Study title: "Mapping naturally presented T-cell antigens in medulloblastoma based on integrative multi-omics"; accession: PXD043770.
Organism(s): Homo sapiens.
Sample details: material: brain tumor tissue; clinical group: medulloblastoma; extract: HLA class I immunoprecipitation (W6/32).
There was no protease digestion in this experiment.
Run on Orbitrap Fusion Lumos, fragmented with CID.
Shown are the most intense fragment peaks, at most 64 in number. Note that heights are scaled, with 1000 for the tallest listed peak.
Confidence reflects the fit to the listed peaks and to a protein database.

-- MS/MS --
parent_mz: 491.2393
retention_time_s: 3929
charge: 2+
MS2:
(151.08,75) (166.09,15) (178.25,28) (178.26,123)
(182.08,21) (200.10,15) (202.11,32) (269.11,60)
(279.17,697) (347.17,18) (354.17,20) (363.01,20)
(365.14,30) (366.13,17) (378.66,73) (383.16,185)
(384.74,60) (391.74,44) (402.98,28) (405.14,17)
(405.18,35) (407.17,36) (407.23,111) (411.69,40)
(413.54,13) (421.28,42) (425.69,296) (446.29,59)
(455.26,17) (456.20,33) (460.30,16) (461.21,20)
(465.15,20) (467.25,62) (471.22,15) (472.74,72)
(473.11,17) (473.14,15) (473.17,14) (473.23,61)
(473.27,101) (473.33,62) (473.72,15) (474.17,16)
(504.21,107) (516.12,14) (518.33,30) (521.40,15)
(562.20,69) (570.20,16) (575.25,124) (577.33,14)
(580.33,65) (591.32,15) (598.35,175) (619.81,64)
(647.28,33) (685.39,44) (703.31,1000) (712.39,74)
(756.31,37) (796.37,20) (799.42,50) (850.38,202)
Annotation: 279.17 is y(2) +FL, 407.23 is y(3) +Q, 577.33 is y(5) +VA, 405.14 is b(3) +M(ox)EQ, 504.21 is b(4) +V, 575.25 is b(5) +A, 703.31 is b(6) +Q, 850.38 is b(7) +F, 200.10 is int AQ, 347.17 is int AQF
Hits: {"M(ox)EQVAQFL": "99%"}
Mass error: +0.3 ppm; Explained intensity: 47%; Cleavages seen: 5 of 7; Residues the ladder does not order: M1-Q3